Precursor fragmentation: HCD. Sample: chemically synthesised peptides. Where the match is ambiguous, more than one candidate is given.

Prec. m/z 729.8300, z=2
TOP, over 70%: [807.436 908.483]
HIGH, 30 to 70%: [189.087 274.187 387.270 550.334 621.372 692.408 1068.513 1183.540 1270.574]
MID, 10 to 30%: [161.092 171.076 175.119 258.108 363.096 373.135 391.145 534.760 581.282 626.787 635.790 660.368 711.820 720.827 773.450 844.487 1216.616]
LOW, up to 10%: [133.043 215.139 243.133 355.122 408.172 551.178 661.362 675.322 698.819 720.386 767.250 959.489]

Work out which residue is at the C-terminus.
Arginine (R)

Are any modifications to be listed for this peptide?
Yes, the peptide bears carbamidomethylation on C5.

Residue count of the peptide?
Number of residues: 13.

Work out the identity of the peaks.
C(cam) immonium 133.043; a(2) 161.092; b(2)-H2O 171.076; y(1) 175.119; b(2) 189.087; b(3)-H2O 258.108; y(2) 274.187; internal SDC[+57.0215] 363.096; b(4)-H2O 373.135; y(3) 387.270; b(4) 391.145; y(9)^2 534.760; y(4) 550.334; b(5) 551.178; y(5) 621.372; y(11)-H2O^2 626.787; y(11)^2 635.790; y(6) 692.408; parent-H2O^2 720.827; b(7) 767.250; y(7) 807.436; y(8) 908.483; y(9) 1068.513; y(10) 1183.540; y(11) 1270.574

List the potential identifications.
TSSDC[+57.0215]TDAAYIVR - 99%

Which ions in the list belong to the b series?
b2, b4, b5 and b7.